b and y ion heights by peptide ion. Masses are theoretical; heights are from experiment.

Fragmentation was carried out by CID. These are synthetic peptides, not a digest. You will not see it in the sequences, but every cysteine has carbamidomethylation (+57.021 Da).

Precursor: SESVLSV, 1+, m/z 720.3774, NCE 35
1) 217.082,"30" b2+
2) 304.114,"50" b3+
3) 318.202,"60" y3+
4) 403.182,"210" b4+
5) 417.271,"60" y4+
6) 504.303,"120" y5+
7) 516.266,"999" b5+
8) 603.298,"869" b6+

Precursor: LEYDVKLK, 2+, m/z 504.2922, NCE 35
1) 147.113,"20" y1+
2) 243.134,"999" b2+
3) 244.184,"380" y4++
4) 260.197,"60" y2+
5) 374.697,"20" b6++
6) 383.229,"260" y6++
7) 388.292,"110" y3+
8) 406.197,"70" b3+
9) 431.239,"30" b7++
10) 447.750,"330" y7++
11) 487.360,"589" y4+
12) 521.224,"70" b4+
13) 602.387,"220" y5+
14) 620.293,"70" b5+
15) 748.388,"150" b6+
16) 765.451,"929" y6+
17) 861.472,"20" b7+
18) 894.493,"30" y7+

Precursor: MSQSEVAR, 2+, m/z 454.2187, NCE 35
1) 175.119,"90" y1+
2) 219.080,"210" b2+
3) 246.156,"230" y2+
4) 281.153,"10" y5++
5) 345.224,"789" y3+
6) 347.138,"120" b3+
7) 388.698,"210" y7++
8) 434.170,"150" b4+
9) 474.267,"210" y4+
10) 561.299,"999" y5+
11) 563.213,"110" b5+
12) 662.281,"60" b6+
13) 689.358,"649" y6+
14) 733.319,"50" b7+
15) 776.390,"549" y7+

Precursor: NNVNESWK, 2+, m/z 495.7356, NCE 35
1) 147.113,"38" y1+
2) 229.093,"423" b2+
3) 328.162,"487" b3+
4) 333.192,"102" y2+
5) 381.693,"26" y6++
6) 420.224,"154" y3+
7) 438.714,"154" y7++
8) 442.204,"38" b4+
9) 549.267,"102" y4+
10) 571.247,"64" b5+
11) 658.279,"26" b6+
12) 663.310,"999" y5+
13) 762.378,"781" y6+
14) 844.358,"38" b7+
15) 876.421,"38" y7+

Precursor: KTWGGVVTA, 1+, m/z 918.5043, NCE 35
1) 416.229,"20" b3+
2) 473.251,"50" b4+
3) 530.272,"40" b5+
4) 629.341,"460" b6+
5) 689.362,"120" y7+
6) 728.409,"999" b7+
7) 790.409,"80" y8+
8) 829.457,"639" b8+

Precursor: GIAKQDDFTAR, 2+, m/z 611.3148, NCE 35
1) 175.119,"27" y1+
2) 242.150,"27" b3+
3) 246.156,"41" y2+
4) 347.204,"82" y3+
5) 370.245,"55" b4+
6) 426.696,"27" y7++
7) 438.217,"14" b8++
8) 488.740,"27" b9++
9) 490.743,"410" y8++
10) 494.272,"712" y4+
11) 498.303,"137" b5+
12) 526.262,"794" y9++
13) 582.804,"14" y10++
14) 724.326,"520" y6+
15) 728.357,"315" b7+
16) 852.385,"999" y7+
17) 875.426,"27" b8+
18) 976.473,"27" b9+
19) 980.480,"150" y8+
20) 1047.510,"41" b10+
21) 1051.517,"82" y9+

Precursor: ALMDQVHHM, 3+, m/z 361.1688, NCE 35
1) 185.128,"90" b2+
2) 383.669,"40" y6++
3) 449.189,"999" y7++
4) 466.724,"10" b8++
5) 505.731,"50" y8++